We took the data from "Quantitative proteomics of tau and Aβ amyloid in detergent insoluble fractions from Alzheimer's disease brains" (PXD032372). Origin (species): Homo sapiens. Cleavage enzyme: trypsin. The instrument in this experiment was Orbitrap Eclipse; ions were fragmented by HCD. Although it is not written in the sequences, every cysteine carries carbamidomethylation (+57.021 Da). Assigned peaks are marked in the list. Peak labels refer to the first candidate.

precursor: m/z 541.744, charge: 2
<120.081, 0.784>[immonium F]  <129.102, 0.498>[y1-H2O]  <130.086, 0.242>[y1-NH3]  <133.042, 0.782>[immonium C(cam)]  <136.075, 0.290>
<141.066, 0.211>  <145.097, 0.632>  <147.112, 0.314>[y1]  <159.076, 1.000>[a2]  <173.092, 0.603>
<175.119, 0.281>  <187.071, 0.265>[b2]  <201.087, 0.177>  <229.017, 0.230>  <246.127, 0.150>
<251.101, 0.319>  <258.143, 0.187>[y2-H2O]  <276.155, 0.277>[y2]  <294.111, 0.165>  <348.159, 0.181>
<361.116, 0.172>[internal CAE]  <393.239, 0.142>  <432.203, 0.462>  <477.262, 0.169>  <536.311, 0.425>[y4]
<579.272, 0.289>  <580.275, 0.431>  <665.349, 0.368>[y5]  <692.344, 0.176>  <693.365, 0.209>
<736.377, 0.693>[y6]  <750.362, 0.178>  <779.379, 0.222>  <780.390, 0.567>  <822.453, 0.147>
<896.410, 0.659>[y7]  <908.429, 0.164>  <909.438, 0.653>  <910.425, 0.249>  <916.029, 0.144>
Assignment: DACAEFLEK
Assignment confidence: 99%
Competing matches: nothing close
Modified residues: only the fixed ones
Elemental formula: C46H71N11O17S
Monoisotopic mass: 1081.4750 Da
Share of listed intensity explained: 47%
Protein: Ectoderm-neural cortex protein 1 (ENC1, O14682)
Species: Homo sapiens